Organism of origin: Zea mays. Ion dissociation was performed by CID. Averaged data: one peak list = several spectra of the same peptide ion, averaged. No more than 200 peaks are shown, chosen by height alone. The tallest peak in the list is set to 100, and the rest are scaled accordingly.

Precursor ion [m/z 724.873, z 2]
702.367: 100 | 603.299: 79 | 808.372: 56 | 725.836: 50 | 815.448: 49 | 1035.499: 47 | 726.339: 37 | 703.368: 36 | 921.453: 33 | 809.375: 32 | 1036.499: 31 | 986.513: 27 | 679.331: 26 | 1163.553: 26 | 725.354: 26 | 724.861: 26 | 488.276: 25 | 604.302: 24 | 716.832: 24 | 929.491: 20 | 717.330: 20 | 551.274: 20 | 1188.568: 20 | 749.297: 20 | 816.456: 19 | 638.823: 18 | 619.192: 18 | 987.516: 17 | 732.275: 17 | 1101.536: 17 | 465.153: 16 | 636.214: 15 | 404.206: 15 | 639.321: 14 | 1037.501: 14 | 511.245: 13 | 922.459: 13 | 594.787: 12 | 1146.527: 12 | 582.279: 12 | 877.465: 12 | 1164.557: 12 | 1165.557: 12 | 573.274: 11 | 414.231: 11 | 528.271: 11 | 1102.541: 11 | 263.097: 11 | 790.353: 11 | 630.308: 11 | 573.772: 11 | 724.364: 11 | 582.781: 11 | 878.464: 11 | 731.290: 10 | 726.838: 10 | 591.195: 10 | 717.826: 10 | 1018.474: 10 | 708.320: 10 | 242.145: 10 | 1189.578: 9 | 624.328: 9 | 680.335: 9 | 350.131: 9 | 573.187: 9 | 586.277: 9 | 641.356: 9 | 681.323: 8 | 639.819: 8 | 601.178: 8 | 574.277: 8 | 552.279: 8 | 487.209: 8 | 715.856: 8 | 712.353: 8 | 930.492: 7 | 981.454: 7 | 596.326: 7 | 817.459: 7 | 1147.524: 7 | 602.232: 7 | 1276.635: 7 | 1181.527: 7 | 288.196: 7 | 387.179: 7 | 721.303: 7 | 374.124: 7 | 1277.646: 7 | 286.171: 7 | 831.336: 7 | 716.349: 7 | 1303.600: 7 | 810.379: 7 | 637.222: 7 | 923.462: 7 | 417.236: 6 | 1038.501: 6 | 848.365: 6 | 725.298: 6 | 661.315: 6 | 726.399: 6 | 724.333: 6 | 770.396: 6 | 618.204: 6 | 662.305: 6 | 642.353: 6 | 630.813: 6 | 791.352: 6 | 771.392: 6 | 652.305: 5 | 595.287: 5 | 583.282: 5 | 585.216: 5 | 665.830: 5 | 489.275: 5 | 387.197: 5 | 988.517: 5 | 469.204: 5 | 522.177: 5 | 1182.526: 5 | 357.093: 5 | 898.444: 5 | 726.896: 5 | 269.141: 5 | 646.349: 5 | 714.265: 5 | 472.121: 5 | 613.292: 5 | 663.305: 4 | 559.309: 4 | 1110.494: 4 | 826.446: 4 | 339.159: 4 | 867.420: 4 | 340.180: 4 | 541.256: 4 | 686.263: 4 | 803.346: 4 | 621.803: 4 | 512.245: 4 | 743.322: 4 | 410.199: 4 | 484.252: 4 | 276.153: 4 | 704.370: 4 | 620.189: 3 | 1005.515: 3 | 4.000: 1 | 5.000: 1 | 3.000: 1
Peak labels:
| m/z | ion |
|---|---|
| 808.372 | y(6) |
| 1035.499 | y(8) |
| 921.453 | y(7) |
| 809.375 | y(6) iso1 |
| 1036.499 | y(8) iso1 |
| 679.331 | y(5) |
| 1163.553 | y(9) |
| 725.354 | prec^2 iso1 |
| 724.861 | prec^2 |
| 551.274 | y(4) |
| 638.823 | y(10)^2 |
| 404.206 | y(3) |
| 639.321 | y(10)^2 iso1 |
| 1037.501 | y(8) iso2 |
| 511.245 | b(5)-NH3 |
| 922.459 | y(7) iso1 |
| 1146.527 | y(9)-NH3 |
| 582.279 | y(9)^2 |
| 1164.557 | y(9) iso1 |
| 1165.557 | y(9) iso2 |
| 573.274 | y(9)-H2O^2 |
| 414.231 | b(4) |
| 528.271 | b(5) |
| 790.353 | y(6)-H2O |
| 630.308 | y(10)-NH3^2 |
| 573.772 | y(9)-H2O^2 iso1 |
| 582.781 | y(9)^2 iso1 |
| 1018.474 | y(8)-NH3 |
| 624.328 | b(6)-NH3 |
| 680.335 | y(5) iso1 |
| 641.356 | b(6) |
| 639.819 | y(10)^2 iso2 |
| 574.277 | y(9)-H2O^2 iso2 |
| 552.279 | y(4) iso1 |
| 715.856 | prec-H2O^2 |
| 1147.524 | y(9)-NH3 iso1 |
| 1276.635 | y(10) |
| 387.179 | y(3)-NH3 |
| 1277.646 | y(10) iso1 |
| 286.171 | b(3) |
| 716.349 | prec-H2O^2 iso1 |
| 810.379 | y(6) iso2 |
| 923.462 | y(7) iso2 |
| 1038.501 | y(8) iso3 |
| 661.315 | y(5)-H2O |
| 770.396 | b(7) |
| 662.305 | y(5)-NH3 |
| 642.353 | b(6) iso1 |
| 630.813 | y(10)-NH3^2 iso1 |
| 791.352 | y(6)-H2O iso1 |
| 771.392 | b(7) iso1 |
| 583.282 | y(9)^2 iso2 |
| 665.830 | y(11)-NH3^2 |
| 898.444 | b(8) |
| 663.305 | y(5)-NH3 iso1 |
| 512.245 | b(5)-NH3 iso1 |
| 276.153 | y(2) |
Suggested sequence: TALQNLEQFQEK
Reliability: firm
Other candidates: none
Mods: none | Chemical formula: C63H101N17O22 | Monoisotopic mass: 1447.7307 Da | Bonds covered: 9 of 11